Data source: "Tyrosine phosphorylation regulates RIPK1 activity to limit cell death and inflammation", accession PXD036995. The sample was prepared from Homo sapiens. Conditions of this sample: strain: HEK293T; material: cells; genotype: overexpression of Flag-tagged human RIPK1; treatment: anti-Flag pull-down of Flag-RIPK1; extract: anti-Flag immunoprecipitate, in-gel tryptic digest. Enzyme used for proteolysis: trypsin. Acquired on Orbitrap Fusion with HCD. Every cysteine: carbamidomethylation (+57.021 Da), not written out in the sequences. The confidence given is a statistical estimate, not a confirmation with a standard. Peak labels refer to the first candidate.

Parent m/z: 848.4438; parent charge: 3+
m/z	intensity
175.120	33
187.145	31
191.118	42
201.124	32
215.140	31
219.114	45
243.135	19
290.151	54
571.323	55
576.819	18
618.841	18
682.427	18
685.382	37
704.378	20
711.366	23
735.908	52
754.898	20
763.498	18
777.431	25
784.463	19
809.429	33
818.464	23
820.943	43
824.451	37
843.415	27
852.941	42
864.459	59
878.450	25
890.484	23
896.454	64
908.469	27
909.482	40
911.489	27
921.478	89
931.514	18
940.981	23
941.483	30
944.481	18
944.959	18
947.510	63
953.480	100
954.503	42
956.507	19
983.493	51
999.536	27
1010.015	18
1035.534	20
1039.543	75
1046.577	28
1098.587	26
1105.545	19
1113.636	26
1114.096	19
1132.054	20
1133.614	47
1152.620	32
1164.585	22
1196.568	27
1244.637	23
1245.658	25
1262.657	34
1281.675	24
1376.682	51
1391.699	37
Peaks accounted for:
* 1039.543 = b8
* 947.510 = y8
* 1133.614 = y10
* 1391.699 = y12
* 824.451 = b6
* 1262.657 = y11
* 1152.620 = b9
* 1046.577 = y9
* 911.489 = b7
* 908.469 = y16-NH3++
* 1281.675 = b10
* 711.366 = b5
* 818.464 = y7
* 1244.637 = y11-H2O
* 576.819 = b9++
Peptide: FRPFYLSQLEESVEEDVKSLK, 99%
Mods: none
Elemental formula: C116H179N27O37
Calculated mass: 2542.2955 Da
Bonds covered: 10 of 20
Stretches of unproven order: F1-Y5, E15-K21
Looks chimeric with: AFAMIIDKLEEDINSSM[Oxidation]TNSTAASRPPVTLR [z=4] - y1 175.120, b2 219.114, b3 290.151, y6 682.427, b8 890.484, b12 1376.682